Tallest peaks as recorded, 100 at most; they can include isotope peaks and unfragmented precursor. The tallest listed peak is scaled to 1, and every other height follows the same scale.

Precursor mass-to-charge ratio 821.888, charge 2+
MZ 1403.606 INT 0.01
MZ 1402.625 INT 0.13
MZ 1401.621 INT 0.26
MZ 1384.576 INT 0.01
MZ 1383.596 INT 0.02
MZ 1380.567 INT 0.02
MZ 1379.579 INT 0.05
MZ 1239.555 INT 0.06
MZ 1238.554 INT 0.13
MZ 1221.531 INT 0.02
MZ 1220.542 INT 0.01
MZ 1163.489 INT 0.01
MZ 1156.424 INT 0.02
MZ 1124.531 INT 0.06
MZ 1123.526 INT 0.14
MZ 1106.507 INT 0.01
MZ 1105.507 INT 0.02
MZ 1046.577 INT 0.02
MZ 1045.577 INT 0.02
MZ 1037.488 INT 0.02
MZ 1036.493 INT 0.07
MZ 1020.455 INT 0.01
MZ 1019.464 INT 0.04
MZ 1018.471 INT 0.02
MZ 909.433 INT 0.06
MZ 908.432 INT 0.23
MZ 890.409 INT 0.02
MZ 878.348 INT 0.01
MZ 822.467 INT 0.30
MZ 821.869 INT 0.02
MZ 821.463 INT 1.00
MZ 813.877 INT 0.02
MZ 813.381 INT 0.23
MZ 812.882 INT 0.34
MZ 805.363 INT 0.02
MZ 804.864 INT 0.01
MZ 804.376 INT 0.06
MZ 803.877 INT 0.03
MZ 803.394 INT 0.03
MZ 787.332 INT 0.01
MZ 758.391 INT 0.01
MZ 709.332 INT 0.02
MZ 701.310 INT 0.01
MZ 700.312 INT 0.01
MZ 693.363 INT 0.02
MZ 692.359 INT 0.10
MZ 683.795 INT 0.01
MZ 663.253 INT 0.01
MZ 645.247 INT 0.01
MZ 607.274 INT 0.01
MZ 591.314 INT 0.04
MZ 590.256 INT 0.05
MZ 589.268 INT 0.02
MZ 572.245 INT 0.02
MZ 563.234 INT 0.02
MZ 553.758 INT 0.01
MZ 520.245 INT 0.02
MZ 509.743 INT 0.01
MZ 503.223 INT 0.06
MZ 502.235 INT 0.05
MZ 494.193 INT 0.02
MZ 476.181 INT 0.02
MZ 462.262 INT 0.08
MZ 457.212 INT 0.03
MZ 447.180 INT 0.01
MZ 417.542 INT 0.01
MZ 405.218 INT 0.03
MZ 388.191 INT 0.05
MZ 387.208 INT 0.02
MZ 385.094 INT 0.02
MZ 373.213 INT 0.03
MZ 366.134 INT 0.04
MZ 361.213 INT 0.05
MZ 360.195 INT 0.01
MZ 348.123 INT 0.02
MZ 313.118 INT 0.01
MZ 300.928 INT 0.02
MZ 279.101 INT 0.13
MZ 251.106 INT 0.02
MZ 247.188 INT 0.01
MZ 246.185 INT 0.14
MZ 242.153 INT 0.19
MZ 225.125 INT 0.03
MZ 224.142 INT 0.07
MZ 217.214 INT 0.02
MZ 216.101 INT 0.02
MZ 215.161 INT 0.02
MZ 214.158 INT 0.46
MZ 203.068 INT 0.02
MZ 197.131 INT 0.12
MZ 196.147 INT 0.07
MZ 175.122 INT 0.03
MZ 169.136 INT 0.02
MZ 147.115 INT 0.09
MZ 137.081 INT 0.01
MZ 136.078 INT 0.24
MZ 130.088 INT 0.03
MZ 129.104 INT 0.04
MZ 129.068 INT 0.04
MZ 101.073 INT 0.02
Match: QIYDSQSETETDVK (confidence 99%)
Chemical formula: C68H107N17O30
Calculated mass: 1641.7370 Da
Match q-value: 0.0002
From protein: ABC transporter ATP-binding protein (RAK27_02765, A0AAW9K1C2)
Taxon: Carnobacterium maltaromaticum
Precursor neutral mass: 1641.761 Da
Peaks accounted for: 147.12: y1; 246.19: y2; 361.21: y3; 462.26: y4; 692.36: y6; 908.43: y8; 1036.49: y9; 1123.53: y10; 1238.55: y11; 1401.62: y12; 242.15: b2; 405.22: b3; 520.25: b4; 607.27: b5; 129.10: y1-H2O; 130.09: y1-NH3; 803.39: y7-H2O; 804.38: y7-NH3; 1019.46: y9-NH3; 509.74: y9-H2O^2; 1105.51: y10-H2O; 553.76: y10-NH3^2; 1220.54: y11-H2O; 1221.53: y11-NH3; 224.14: b2-H2O; 225.13: b2-NH3; 387.21: b3-H2O; 388.19: b3-NH3; 502.24: b4-H2O; 503.22: b4-NH3; 589.27: b5-H2O; 590.26: b5-NH3; 1379.58: b12-H2O; 101.07: a1; 214.16: a2; 812.88: p-H2O^2; 203.07: DS internal; 216.10: SQ internal; 251.11: YD-CO internal; 279.10: YD internal; 348.12: YDS-H2O internal; 366.13: YDS internal; 447.18: SETE internal; 494.19: YDSQ internal; 136.08: Imm-Y; 137.08: Imm-Y+i; 215.16: a2+i; 247.19: y2+i; 693.36: y6+i; 813.38: p-H2O^2+i; 813.88: p-H2O^2+2i; 909.43: y8+i; 1037.49: y9+i; 1106.51: y10-H2O+i; 1124.53: y10+i; 1239.56: y11+i; 1402.63: y12+i

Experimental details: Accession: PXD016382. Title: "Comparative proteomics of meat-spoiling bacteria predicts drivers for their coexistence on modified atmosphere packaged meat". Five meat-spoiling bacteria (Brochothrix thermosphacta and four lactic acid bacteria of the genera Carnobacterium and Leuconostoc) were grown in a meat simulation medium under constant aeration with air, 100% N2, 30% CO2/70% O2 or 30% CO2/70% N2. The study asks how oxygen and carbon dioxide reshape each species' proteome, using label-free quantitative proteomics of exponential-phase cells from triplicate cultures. Conditions of this sample: material: bacterial cells; medium: meat simulation medium; time: exponential growth phase. Proteolysis: trypsin. Peptides were fragmented with HCD and the spectra were recorded on Q Exactive HF-X.